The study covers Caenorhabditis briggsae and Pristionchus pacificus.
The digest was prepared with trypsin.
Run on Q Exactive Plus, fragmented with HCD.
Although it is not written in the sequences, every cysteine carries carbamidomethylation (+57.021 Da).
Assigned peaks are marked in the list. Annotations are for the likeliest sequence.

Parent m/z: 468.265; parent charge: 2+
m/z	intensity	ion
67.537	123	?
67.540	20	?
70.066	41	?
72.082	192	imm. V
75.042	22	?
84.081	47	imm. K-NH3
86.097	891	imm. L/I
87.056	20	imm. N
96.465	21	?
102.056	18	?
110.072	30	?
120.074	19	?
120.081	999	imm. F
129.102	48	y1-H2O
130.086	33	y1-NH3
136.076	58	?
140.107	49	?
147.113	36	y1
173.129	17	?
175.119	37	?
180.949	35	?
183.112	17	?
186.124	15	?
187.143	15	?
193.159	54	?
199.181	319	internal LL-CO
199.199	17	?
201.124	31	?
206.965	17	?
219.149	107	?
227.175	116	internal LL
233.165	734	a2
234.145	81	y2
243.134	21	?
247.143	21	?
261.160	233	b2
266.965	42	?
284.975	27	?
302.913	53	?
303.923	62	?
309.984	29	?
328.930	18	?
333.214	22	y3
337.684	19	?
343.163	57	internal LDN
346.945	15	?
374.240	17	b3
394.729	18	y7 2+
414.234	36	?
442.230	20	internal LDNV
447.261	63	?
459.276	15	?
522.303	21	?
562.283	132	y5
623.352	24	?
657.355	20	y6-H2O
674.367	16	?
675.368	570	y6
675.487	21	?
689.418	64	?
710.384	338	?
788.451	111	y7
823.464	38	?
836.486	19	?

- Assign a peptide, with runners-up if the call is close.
  FLLDNVSK
Assignment confidence: very strong
Not ruled out: nothing close